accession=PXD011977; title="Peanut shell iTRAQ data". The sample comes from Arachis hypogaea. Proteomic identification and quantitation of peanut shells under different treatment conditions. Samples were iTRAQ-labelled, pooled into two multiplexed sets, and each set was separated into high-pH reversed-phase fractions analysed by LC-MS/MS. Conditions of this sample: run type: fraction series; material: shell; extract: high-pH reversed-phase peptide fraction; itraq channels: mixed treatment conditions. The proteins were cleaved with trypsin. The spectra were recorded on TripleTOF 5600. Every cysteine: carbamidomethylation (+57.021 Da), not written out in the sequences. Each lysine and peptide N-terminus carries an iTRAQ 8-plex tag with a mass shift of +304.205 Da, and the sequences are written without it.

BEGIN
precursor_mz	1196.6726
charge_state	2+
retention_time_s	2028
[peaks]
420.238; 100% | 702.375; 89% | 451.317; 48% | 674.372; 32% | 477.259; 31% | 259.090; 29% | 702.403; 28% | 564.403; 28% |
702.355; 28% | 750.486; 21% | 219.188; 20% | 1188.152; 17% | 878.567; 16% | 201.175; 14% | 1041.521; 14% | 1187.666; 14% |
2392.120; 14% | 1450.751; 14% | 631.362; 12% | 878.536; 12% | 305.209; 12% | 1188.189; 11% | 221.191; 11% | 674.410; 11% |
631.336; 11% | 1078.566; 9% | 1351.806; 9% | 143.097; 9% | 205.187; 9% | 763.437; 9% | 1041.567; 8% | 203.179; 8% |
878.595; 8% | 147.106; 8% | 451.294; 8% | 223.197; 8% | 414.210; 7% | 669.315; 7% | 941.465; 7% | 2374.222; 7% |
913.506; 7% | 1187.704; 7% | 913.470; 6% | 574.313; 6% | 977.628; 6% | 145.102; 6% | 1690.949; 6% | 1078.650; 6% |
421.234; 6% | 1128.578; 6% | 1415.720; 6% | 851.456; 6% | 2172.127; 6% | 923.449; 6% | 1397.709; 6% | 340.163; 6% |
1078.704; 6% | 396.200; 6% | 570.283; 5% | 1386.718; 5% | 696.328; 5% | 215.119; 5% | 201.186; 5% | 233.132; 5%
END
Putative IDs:
  DGPGAPGGQSWTVQWLK - very high, 99%
Calculated monoisotopic mass: 2391.2797 Da
Intensity explained: 47%
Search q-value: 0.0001
Observed mass: 2391.331 Da
Peaks accounted for: int(PGGQ) = 340.163, b1 = 420.238, y1 = 451.317, b2 = 477.259, y2 = 564.403, b3 = 574.313, b4 = 631.336, b5 = 702.375, y3 = 750.486, y4 = 878.536, b8 = 913.470, b9 = 1041.521, y6 = 1078.650, b10 = 1128.578, prec-H2O 2+ = 1187.666, prec-NH3 2+ = 1188.152, y12 = 1690.949